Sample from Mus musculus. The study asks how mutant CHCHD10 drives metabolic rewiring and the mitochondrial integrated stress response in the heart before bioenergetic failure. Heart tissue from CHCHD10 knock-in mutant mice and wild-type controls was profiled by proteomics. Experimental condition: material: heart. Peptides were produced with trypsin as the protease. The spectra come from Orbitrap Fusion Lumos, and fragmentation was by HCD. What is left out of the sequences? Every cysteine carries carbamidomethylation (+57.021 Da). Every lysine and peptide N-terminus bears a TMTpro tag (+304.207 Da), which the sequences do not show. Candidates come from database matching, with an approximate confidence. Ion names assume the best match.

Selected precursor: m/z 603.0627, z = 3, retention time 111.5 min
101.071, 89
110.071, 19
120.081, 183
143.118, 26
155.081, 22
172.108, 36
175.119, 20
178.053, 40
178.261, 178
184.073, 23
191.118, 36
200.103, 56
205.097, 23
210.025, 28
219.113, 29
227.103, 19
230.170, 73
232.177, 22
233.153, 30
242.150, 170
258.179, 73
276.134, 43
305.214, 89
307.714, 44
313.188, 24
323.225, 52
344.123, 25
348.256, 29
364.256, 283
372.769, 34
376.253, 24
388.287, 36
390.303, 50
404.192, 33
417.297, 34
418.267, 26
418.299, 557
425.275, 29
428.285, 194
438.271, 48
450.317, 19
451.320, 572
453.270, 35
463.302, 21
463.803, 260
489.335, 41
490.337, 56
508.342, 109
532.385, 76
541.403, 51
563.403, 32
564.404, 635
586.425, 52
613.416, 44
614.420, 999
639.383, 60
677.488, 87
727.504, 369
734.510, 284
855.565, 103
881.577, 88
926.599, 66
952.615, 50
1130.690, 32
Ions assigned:
451.320: y1 +K
564.404: y2 +L
677.488: y3 +I
734.510: y4 +G
881.577: y5 +F
952.615: y6 +A
418.299: b1 +I
614.420: b3 +PV
727.504: b4 +I
855.565: b5 +Q
926.599: b6 +A
1130.690: b8 +FG
390.303: a1
586.425: a3
172.108: QA-CO internal
191.118: AF-CO internal
200.103: QA internal
205.097: FG internal
219.113: AF internal
242.150: IQ internal
276.134: AFG internal
313.188: IQA internal
404.192: QAFG internal
438.271: PVIQ internal
101.071: immonium Q
120.081: immonium F
305.214: intact tag
Proposed peptide: IPVIQAFGILK - high, 99%
Elemental formula: C75[13C]14H149N15[15N]4O19 | Calculated monoisotopic mass: 1806.1628 Da | Error: +1.9 ppm | Explained intensity: 69% | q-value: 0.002